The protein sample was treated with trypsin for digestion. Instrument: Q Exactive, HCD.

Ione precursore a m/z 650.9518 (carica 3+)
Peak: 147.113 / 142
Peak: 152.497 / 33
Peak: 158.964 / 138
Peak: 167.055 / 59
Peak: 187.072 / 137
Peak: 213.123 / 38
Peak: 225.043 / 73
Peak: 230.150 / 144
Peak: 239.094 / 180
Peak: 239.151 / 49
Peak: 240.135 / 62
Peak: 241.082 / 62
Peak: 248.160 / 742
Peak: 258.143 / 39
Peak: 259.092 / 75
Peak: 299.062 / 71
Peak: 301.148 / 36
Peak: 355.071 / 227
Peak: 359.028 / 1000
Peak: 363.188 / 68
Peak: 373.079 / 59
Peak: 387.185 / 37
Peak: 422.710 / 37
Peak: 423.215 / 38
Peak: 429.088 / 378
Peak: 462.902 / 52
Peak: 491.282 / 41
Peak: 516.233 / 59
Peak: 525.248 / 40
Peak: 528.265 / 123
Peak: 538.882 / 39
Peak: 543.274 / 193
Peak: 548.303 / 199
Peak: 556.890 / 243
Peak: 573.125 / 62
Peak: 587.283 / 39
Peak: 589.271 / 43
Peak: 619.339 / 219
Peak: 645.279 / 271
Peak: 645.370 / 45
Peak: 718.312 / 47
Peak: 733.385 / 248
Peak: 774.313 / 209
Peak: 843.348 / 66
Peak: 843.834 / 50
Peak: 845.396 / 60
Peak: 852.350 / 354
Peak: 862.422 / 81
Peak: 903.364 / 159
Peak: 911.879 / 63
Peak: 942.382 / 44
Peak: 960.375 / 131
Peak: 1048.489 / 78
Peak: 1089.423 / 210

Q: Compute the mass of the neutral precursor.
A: 1949.834 Da, i.e. (m/z − 1.00728) × 3.

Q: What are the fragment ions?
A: 147.113 is y1 +K | 248.160 is y2 +T | 363.188 is y3 +D | 491.282 is y4 +K | 548.303 is y5 +G | 619.339 is y6 +A | 733.385 is y7 +N | 862.422 is y8 +E | 1048.489 is y10 +GE | 589.271 is y11++ +E | 718.312 is y13++ +EE | 911.879 is y16++ +EEE | 258.143 is b2 +KE | 387.185 is b3 +E | 516.233 is b4 +E | 645.279 is b5 +E | 774.313 is b6 +E | 903.364 is b7 +E | 960.375 is b8 +G | 1089.423 is b9 +E | 852.350 is b15++ | 845.396 is y8-NH3 | 422.710 is y8-H2O++ | 240.135 is b2-H2O | 942.382 is b8-H2O | 843.348 is b15-H2O++ | 843.834 is b15-NH3++ | 230.150 is a2 | 187.072 is int(EG) | 241.082 is int(EE-H2O) | 259.092 is int(EE) | 301.148 is int(GKD) | 423.215 is y8-H2O++ iso1

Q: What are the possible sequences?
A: KEEEEEEGEENAGKDTK
Assignment confidence: 0.99

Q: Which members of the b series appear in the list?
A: b2, b3, b4, b5, b6, b7, b8, b9 and b15.

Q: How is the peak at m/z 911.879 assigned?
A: That peak, m/z 911.879, is y16++: the last 16 residues (EEEEEEGEENAGKDTK), charge 2+.

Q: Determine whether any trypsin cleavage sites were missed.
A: The enzyme failed to cut after K1 and K14, giving a count of 2.